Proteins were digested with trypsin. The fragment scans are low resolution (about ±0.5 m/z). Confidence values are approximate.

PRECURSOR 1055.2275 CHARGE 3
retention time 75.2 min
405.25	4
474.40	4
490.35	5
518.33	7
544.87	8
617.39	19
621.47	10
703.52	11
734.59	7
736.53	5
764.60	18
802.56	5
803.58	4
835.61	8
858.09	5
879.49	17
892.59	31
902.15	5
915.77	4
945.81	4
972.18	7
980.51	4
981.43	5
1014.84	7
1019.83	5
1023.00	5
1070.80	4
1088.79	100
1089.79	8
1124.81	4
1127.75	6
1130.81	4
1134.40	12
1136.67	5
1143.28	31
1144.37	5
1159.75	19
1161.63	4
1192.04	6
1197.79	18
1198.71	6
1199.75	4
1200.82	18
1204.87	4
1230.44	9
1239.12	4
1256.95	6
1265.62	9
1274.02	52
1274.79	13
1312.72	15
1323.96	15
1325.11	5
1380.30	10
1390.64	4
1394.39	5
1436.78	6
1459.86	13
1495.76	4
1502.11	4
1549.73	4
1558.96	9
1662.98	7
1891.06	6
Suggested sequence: GAYLLVFDPLDGSSNIDINAPVGTIFSVLR 0.99
Mods: none | Calculated mass: 3162.6601 Da | Precursor error: +0.2 ppm | Backbone bonds with an ion: 17 of 29 | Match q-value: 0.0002 | Precursor neutral mass: 3162.661 Da | Order not fixed by the main ion series: G1-Y3, P9-D11, G12-N15, D17-I18, P21-V22, S27-R30
Identified fragments:
405.25	4 = b4
474.40	4 = y4
490.35	5 = ?
518.33	7 = b5
544.87	8 = y10^2+
617.39	19 = b6
621.47	10 = y5
703.52	11 = ?
734.59	7 = y6
736.53	5 = a7
764.60	18 = b7
802.56	5 = ?
803.58	4 = ?
835.61	8 = y7
858.09	5 = ?
879.49	17 = b8
892.59	31 = y8
902.15	5 = ?
915.77	4 = ?
945.81	4 = ?
972.18	7 = ?
980.51	4 = y19^2+
981.43	5 = ?
1014.84	7 = ?
1019.83	5 = ?
1023.00	5 = ?
1070.80	4 = y10-18
1088.79	100 = y10
1089.79	8 = ?
1124.81	4 = ?
1127.75	6 = b22-18^2+
1130.81	4 = ?
1134.40	12 = y22-18^2+
1136.67	5 = b22^2+
1143.28	31 = y22^2+
1144.37	5 = ?
1159.75	19 = y11
1161.63	4 = ?
1192.04	6 = ?
1197.79	18 = ?
1198.71	6 = ?
1199.75	4 = ?
1200.82	18 = y23^2+
1204.87	4 = b11
1230.44	9 = ?
1239.12	4 = ?
1256.95	6 = ?
1265.62	9 = y24-18^2+ or y24-17^2+
1274.02	52 = y12
1274.79	13 = ?
1312.72	15 = ?
1323.96	15 = y25^2+
1325.11	5 = ?
1380.30	10 = y26^2+ or b27-18^2+
1390.64	4 = ?
1394.39	5 = ?
1436.78	6 = y27^2+
1459.86	13 = ?
1495.76	4 = ?
1502.11	4 = y14
1549.73	4 = b15
1558.96	9 = ?
1662.98	7 = b16
1891.06	6 = b18